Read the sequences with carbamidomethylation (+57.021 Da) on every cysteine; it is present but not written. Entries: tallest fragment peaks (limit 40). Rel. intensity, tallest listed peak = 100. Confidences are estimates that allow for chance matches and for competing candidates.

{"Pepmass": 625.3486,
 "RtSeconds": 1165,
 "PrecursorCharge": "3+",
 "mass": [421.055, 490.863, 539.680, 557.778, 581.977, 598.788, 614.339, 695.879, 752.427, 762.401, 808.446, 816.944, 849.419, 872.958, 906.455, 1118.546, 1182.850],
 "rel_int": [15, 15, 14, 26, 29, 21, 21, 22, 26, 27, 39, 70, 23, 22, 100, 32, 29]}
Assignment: LQELKDKIGSGSTQEIK
Assignment confidence: 90%
Elemental formula: C80H140N22O29
Theoretical neutral mass: 1873.0157 Da
Explained intensity: 50%
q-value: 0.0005
Precursor neutral mass: 1873.024 Da
Order not fixed by the main ion series: L1-Q2, K5-I8, G11-K17
Fragment assignments: 695.88: y13++, 752.43: y14++, 762.40: y7+, 816.94: y15++, 849.42: y8+, 906.46: y9+

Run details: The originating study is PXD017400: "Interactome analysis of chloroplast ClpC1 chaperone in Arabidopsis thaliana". In terms of species, the sample is from Arabidopsis thaliana. Enzyme used for proteolysis: trypsin. Instrument for these spectra: Q Exactive.